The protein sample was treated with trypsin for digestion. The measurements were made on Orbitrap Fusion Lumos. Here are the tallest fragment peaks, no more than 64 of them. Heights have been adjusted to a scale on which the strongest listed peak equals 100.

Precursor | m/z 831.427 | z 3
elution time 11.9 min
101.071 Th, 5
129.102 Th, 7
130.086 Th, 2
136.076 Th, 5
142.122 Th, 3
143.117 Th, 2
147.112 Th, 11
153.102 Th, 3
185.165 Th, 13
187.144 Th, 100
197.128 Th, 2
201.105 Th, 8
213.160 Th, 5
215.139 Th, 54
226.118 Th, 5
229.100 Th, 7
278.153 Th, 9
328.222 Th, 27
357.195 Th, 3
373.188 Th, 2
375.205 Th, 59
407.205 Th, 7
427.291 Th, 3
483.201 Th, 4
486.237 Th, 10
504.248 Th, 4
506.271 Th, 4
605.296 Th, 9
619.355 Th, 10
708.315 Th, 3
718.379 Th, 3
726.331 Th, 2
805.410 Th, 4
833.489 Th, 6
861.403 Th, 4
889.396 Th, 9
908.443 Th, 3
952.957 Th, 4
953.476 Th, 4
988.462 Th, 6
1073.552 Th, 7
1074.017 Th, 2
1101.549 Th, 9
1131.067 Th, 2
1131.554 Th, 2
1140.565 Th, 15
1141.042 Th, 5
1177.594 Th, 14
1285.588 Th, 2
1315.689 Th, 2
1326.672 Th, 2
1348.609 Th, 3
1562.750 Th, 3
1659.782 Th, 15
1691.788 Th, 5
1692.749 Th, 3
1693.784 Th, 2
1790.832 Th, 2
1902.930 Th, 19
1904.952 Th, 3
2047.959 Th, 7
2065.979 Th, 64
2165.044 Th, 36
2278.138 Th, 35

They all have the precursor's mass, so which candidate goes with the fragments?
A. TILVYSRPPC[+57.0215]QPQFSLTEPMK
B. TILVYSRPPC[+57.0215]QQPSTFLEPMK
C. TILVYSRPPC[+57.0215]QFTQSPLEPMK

Answer A: TILVYSRPPC[+57.0215]QPQFSLTEPMK. The b and y ion matches total 19 for A, 17 for B and 17 for C.

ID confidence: 99%
What each peak is: {"101.071": "imm. Q", "129.102": "y1-H2O+", "130.086": "y1-NH3+", "136.076": "imm. Y", "147.112": "y1+", "185.165": "internal LV-CO", "187.144": "a2+", "197.128": "b2-H2O+", "201.105": "internal PM-CO", "213.160": "internal LV", "215.139": "b2+", "226.118": "internal QP", "229.100": "internal PM", "278.153": "y2+", "328.222": "b3+", "357.195": "y3-H2O+", "373.188": "internal PQF", "375.205": "y3+", "407.205": "internal YSR", "427.291": "b4+", "483.201": "internal PPC[+57.0215]Q", "486.237": "y4-H2O+", "504.248": "y4+", "506.271": "internal VYSR", "605.296": "y5+", "708.315": "internal PPC[+57.0215]QPQ", "718.379": "y6+", "805.410": "y7+", "833.489": "b7+", "908.443": "y15++", "1074.017": "y18-H2O++", "1177.594": "y10+", "1315.689": "b11+", "1659.782": "y14+", "1902.930": "y16+", "2047.959": "y17-H2O+", "2065.979": "y17+", "2165.044": "y18+", "2278.138": "y19+"}